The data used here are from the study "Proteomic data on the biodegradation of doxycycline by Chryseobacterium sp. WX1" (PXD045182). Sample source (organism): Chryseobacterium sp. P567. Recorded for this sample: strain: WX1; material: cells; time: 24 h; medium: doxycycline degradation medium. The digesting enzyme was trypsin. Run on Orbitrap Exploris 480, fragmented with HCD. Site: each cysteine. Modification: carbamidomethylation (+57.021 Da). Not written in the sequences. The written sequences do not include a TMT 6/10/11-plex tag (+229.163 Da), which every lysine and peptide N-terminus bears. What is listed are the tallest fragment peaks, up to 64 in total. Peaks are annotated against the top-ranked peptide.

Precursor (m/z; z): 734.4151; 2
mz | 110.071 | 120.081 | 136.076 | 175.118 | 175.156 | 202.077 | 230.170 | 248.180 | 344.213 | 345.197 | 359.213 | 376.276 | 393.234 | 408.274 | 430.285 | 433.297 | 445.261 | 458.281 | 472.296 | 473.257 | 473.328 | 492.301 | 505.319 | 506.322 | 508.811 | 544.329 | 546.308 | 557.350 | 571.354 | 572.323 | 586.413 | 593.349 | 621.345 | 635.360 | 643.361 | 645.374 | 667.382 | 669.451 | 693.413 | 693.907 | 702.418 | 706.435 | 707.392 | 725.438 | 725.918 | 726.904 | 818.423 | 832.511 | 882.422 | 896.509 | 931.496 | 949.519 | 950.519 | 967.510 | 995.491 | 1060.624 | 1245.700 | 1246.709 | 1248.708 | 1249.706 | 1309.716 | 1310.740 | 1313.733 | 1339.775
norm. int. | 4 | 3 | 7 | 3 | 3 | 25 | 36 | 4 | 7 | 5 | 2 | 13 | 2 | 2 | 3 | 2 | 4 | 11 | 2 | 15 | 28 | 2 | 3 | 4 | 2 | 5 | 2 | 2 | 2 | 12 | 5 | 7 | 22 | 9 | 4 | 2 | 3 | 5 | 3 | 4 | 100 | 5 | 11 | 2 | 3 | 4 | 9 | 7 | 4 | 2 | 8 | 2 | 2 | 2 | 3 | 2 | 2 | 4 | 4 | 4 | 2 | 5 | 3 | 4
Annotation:
mz,ion
376.276,y1 +K
473.328,y2 +P
586.413,y3 +L
896.509,y5 +YM(+15.99)
344.213,b1 +N
473.257,b2 +E
572.323,b3 +V
882.422,b5 +YM(+15.99)
669.451,y4-64
832.511,y5-64
1060.624,y7-64
818.423,b5-64
445.261,a2
544.329,a3
702.418,precursor-64^2
136.076,imm Y
230.170,intact tag
Peptide candidates:
1. NEVYM(+15.99)LPK (confident, 99%)
Modifications: oxidation on M5 | Formula: C61[13C]8H112N12[15N]2O18S | Intensity explained: 55% | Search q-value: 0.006 | Order not shown by the fragments: Y4-M5